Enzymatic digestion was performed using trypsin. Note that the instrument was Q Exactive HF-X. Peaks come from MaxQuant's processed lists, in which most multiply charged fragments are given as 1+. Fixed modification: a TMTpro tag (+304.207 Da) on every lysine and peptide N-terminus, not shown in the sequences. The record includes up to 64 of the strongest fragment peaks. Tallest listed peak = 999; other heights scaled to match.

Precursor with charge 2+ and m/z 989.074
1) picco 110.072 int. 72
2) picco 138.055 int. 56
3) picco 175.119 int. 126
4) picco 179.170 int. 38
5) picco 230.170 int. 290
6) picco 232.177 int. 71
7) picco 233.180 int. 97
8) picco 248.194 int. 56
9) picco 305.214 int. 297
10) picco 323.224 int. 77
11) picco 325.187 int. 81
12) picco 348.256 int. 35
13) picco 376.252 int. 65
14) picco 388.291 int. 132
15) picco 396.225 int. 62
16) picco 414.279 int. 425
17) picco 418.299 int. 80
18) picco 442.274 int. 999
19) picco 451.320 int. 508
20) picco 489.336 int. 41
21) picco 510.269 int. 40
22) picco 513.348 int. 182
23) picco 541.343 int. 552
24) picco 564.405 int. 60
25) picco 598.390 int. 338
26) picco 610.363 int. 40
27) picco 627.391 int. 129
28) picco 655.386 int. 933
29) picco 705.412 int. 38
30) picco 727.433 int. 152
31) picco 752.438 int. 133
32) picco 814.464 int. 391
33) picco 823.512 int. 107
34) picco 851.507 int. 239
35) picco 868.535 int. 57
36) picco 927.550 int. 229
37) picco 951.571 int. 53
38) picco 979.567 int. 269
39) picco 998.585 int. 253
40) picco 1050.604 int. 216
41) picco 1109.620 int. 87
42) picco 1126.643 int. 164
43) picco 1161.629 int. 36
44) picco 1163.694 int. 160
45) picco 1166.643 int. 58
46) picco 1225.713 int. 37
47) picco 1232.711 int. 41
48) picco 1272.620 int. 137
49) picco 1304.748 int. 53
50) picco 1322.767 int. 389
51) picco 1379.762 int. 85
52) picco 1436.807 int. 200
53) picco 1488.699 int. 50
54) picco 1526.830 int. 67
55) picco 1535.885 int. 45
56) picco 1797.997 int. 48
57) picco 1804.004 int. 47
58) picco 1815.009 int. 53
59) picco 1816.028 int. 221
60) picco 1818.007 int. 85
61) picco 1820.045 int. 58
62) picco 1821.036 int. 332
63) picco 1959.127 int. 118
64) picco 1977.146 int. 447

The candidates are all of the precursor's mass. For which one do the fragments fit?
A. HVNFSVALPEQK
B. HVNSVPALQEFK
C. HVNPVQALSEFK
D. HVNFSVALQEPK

The peptide is HVNPVQALSEFK (C). Matches among the b and y ions: 8 for A, 11 for B, 21 for C and 8 for D.

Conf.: confident, 99%
Peak annotations: 442.274 -> b1, 655.386 -> b3, 541.343 -> b2, 451.320 -> y1, 1977.146 -> precursor, 414.279 -> a1, 814.464 -> y4, 1322.767 -> y9, 598.390 -> y2, 305.214 -> whole tag, 979.567 -> b6, 998.585 -> y6, 851.507 -> b5, 927.550 -> y5, 1050.604 -> b7, 1436.807 -> y10, 513.348 -> a2, 1126.643 -> y7, 1163.694 -> b8, 727.433 -> y3, 752.438 -> b4, 627.391 -> a3, 823.512 -> a5, 1109.620 -> y7-NH3, 1379.762 -> b10, 325.187 -> internal-PVQ, 110.072 -> imm H, 1526.830 -> b11, 396.225 -> internal-PVQA, 951.571 -> a6, 1304.748 -> y9-H2O, 1535.885 -> y11, 1232.711 -> b9-H2O, 1225.713 -> y8